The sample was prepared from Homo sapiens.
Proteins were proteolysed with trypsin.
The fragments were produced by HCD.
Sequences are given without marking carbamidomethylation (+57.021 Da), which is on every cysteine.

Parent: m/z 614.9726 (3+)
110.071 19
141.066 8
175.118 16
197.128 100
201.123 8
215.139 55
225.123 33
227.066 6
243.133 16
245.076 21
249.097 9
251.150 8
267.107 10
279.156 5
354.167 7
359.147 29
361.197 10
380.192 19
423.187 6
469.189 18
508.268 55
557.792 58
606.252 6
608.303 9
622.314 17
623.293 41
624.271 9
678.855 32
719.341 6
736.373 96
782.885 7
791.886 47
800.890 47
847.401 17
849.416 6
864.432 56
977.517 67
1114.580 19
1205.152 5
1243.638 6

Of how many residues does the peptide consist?
Residue count: 14.

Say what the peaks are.
| m/z | ion |
|---|---|
| 110.071 | immonium H |
| 175.118 | y1 |
| 215.139 | a2 |
| 225.123 | b2-18 |
| 227.066 | internal ED-18 |
| 243.133 | b2 |
| 245.076 | internal ED |
| 249.097 | internal EH-18 |
| 251.150 | internal HL |
| 267.107 | internal EH |
| 354.167 | b3-18 |
| 361.197 | y2 |
| 380.192 | internal LEH |
| 469.189 | b4-18 |
| 508.268 | y3 |
| 557.792 | y8^2 |
| 622.314 | y9^2 |
| 623.293 | y4 |
| 678.855 | y10^2 |
| 736.373 | y5 |
| 791.886 | y12-18^2 |
| 800.890 | y12^2 |
| 847.401 | y6-17 |
| 864.432 | y6 |
| 977.517 | y7 |
| 1114.580 | y8 |

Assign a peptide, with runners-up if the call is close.
- ELEDLEHLQLDFWR 0.99

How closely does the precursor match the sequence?
m/z calculated: 614.9722. Resulting error: +0.6 ppm.